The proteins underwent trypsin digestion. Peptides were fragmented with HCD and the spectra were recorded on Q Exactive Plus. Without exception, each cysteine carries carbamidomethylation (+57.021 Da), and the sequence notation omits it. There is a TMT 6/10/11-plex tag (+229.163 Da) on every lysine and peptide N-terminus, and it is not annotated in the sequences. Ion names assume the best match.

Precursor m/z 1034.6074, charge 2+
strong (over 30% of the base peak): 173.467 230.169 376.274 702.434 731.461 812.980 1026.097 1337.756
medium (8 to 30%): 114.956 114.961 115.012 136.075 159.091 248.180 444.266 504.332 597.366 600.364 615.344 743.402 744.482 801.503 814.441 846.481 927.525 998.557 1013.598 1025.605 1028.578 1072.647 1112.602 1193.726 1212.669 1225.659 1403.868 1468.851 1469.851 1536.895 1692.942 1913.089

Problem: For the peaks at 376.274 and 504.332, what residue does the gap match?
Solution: A gap of 128.058 fits glutamine (Q), residue mass 128.059.

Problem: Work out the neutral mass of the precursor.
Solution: 2067.200 Da, from (m/z − 1.00728) × 2.

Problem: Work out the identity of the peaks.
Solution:
mz,ion
376.274,y1+ +K
504.332,y2+ +Q
731.461,y4+ +NL
846.481,y5+ +D
1072.647,y7+ +LI
1468.851,y11+
812.980,y12++ +R
444.266,b2+ +VD
600.364,b3+ +R
1337.756,b10+
1692.942,b13+ +NLQ
1025.605,precursor-H2O++
1026.097,precursor-NH3++
230.169,cleaved tag
1469.851,y11+ isotope

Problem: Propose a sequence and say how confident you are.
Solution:
1) VDRPLGELIDNLQK (near certain)

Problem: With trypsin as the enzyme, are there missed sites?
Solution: Count: 0.

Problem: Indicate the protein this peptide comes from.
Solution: V-type proton ATPase subunit C (CTHT_0059350, G0SEQ7, Chaetomium thermophilum), residues 114 to 127.